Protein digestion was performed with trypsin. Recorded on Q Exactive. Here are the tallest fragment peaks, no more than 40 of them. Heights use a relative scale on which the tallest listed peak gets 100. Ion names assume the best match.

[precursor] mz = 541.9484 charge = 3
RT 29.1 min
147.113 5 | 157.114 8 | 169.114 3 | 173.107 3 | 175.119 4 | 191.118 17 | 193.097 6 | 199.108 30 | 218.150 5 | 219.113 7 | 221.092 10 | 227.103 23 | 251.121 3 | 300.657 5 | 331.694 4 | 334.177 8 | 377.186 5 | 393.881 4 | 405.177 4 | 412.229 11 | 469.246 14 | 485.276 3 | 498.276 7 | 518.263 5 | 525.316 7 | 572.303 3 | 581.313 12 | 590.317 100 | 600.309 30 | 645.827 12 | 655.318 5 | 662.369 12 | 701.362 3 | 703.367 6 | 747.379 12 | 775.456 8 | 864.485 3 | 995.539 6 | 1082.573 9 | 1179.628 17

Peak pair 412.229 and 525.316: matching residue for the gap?
The peaks are 113.087 apart, matching leucine or isoleucine (L/I) with residue mass 113.084.

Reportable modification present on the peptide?
No, none.

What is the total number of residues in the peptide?
Residue count: 15.

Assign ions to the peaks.
147.113 [y1 +K], 218.150 [y2 +A], 412.229 [y4 +GH], 525.316 [y5 +I], 662.369 [y6 +H], 331.694 [y6(2+)], 775.456 [y7 +L], 995.539 [y9 +GY], 498.276 [y9(2+)], 1082.573 [y10 +S], 1179.628 [y11 +P], 590.317 [y11(2+)], 703.367 [y13(2+) +PE], 469.246 [y13(3+)], 219.113 [b2 +FA], 581.313 [y11-H2O(2+)], 645.827 [y12-H2O(2+)], 191.118 [a2], 193.097 [internal GY-CO], 199.108 [internal PE-CO], 221.092 [internal GY], 227.103 [internal PE], 334.177 [internal GYL], 405.177 [internal PSGY], 518.263 [internal PSGYL], 655.318 [internal PSGYLH]

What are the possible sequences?
FAPEPSGYLHIGHAK (99%)